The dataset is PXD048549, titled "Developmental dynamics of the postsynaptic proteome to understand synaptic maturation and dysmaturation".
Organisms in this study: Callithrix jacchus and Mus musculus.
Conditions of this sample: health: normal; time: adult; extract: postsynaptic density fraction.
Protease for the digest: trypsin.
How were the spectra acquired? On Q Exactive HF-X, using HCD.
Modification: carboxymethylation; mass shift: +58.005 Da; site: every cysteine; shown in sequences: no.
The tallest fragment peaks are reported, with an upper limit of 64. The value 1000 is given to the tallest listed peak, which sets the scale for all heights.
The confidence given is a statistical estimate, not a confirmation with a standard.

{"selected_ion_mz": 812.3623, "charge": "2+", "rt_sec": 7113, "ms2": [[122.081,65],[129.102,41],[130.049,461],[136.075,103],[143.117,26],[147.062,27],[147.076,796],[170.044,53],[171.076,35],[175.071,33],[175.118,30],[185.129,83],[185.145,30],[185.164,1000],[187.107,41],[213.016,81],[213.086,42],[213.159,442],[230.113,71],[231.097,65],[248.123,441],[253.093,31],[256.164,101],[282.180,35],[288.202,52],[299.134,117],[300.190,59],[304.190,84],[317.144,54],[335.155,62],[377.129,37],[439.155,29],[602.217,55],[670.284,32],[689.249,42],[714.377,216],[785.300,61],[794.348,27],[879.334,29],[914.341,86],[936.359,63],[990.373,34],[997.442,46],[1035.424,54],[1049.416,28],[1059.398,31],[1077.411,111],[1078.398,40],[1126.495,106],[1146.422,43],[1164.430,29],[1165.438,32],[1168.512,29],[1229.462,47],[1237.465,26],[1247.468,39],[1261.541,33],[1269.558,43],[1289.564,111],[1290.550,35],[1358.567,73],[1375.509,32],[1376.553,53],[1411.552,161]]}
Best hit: IVSSSDVGHDEYSTQ
Reliability: 99%
Runners-up: none
Modifications: none; Formula: C67H102N18O29; Calculated monoisotopic mass: 1622.7060 Da; Backbone bonds with an ion: 10 of 14; Protein: Spectrin beta chain (SPTBN1, U3CSG0); Location: 766-780; Taxon: Callithrix jacchus; Peptide ends: one end was not made by the enzyme
Fragment ions: 130.05 [y1-NH3], 136.08 [imm(Y)], 147.08 [y1], 175.07 [internal SS], 185.16 [a2], 187.11 [internal VS], 213.16 [b2], 230.11 [y2-H2O], 231.10 [y2-NH3], 248.12 [y2], 253.09 [internal HD], 282.18 [b3-H2O], 300.19 [b3], 317.14 [y3-H2O], 335.16 [y3], 377.13 [internal SSSD], 439.16 [internal GHDE], 879.33 [y7], 936.36 [y8], 997.44 [b10], 1035.42 [y9], 1126.50 [b11], 1289.56 [b12], 1358.57 [b13-H2O], 1411.55 [y13]